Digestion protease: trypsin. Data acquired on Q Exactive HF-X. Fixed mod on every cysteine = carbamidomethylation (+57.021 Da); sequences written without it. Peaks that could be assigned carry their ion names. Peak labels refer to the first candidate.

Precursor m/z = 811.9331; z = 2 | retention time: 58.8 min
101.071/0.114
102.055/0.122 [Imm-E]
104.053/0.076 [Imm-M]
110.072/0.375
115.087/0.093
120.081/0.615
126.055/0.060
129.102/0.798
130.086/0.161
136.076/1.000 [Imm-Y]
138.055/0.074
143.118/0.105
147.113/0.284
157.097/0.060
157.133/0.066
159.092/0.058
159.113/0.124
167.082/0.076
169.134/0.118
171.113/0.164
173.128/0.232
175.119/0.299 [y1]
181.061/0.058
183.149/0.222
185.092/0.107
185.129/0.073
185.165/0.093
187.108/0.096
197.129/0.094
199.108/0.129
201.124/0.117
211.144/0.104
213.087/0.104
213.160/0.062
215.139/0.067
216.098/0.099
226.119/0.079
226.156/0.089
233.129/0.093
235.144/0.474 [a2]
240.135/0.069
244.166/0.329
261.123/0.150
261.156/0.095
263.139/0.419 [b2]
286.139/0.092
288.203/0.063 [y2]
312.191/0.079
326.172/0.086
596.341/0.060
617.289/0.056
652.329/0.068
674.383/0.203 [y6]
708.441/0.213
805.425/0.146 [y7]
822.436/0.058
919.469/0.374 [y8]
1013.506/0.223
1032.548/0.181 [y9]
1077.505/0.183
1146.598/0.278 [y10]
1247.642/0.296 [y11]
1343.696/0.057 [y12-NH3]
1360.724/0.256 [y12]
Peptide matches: {"YVLTNLNMGSELLR": "99%"}
Mods: none
Formula: C71H119N19O22S
Calculated mass: 1621.8498 Da
Matched intensity: 38%
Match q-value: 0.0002
Order not fixed by the main ion series: Y1-V2, G9-L12